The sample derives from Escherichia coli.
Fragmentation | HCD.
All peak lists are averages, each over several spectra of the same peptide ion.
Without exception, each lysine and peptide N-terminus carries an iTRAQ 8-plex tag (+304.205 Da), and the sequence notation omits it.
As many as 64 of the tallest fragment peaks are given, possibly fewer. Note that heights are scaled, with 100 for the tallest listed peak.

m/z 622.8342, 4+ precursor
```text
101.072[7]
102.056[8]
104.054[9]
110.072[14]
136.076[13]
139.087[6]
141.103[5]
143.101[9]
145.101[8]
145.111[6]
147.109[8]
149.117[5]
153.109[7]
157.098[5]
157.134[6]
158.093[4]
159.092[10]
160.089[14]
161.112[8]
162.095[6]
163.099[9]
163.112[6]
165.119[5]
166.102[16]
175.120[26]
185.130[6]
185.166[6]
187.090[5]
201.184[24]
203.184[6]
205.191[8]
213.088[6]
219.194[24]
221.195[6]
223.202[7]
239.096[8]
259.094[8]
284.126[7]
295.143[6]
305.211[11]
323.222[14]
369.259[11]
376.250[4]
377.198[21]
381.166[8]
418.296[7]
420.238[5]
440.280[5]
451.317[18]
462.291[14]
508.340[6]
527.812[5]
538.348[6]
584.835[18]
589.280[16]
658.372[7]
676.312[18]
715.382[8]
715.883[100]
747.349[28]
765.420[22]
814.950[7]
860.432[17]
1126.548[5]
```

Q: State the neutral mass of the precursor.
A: 2487.308 Da = 4 × (m/z − 1.00728).

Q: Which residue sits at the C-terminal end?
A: Arginine (R)

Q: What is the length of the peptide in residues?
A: A total of 17 residues.

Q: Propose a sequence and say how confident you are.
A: KGEMNFDVVIASPDAMR
Probability correct: 99%

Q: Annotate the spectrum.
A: 175.12 [y1], 377.20 [y3], 589.28 [y5], 295.14 [y5^2+], 676.31 [y6], 747.35 [y7], 860.43 [y8], 369.26 [b1^2+], 462.29 [b3^2+], 527.81 [b4^2+], 584.84 [b5^2+], 658.37 [b6^2+], 715.88 [b7^2+], 765.42 [b8^2+], 814.95 [b9^2+], 158.09 [y1-17], 157.13 [IA-28 internal], 185.13 [IA internal], 213.09 [PD internal], 284.13 [PDA internal], 102.06 [E immonium], 104.05 [M immonium], 305.21 [tag ion]

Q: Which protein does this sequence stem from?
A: Large ribosomal subunit protein uL1 (rplA, P0A7L0), residues 106 to 122.